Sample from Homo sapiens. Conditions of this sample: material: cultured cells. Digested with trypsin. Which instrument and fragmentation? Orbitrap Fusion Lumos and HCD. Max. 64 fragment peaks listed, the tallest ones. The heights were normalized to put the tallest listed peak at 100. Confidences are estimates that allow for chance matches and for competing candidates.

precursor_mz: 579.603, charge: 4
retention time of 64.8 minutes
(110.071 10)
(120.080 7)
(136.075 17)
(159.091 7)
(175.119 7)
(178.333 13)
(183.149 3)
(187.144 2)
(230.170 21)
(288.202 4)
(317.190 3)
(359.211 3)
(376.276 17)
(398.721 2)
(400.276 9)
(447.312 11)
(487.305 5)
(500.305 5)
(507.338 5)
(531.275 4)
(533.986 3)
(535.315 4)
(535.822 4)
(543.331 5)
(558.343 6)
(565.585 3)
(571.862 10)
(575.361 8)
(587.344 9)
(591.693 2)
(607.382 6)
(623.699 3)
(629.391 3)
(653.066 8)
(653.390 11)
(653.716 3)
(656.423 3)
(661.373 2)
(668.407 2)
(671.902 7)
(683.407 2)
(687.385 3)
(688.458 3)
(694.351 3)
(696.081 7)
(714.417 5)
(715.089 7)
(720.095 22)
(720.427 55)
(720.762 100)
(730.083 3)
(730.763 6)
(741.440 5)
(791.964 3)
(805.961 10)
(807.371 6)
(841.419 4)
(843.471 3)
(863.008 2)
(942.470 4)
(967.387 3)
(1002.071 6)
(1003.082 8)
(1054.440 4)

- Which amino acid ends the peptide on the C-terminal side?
  K, lysine.

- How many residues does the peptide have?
  Its length is 14 residues.

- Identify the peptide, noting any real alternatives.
  (tmt)-EAILK(tmt)EAERELQAK(tmt)
P(correct): 0.99

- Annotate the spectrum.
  {"230.170": "cleaved tag", "359.211": "b1", "376.276": "y1", "447.312": "y2", "487.305": "y6²⁺", "500.305": "b9³⁺", "507.338": "b5²⁺", "543.331": "b3", "558.343": "y3-NH3", "571.862": "b6²⁺", "587.344": "y8²⁺", "591.693": "y11³⁺", "607.382": "b7²⁺", "623.699": "b12³⁺", "629.391": "y12³⁺", "653.066": "y13³⁺", "656.423": "b4", "671.902": "b8²⁺", "687.385": "int(K(tmt)EAE)", "688.458": "y4", "741.440": "b9-NH3²⁺", "805.961": "b10-NH3²⁺"}

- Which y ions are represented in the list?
  y1, y2, y4, y6, y8, y11, y12 and y13.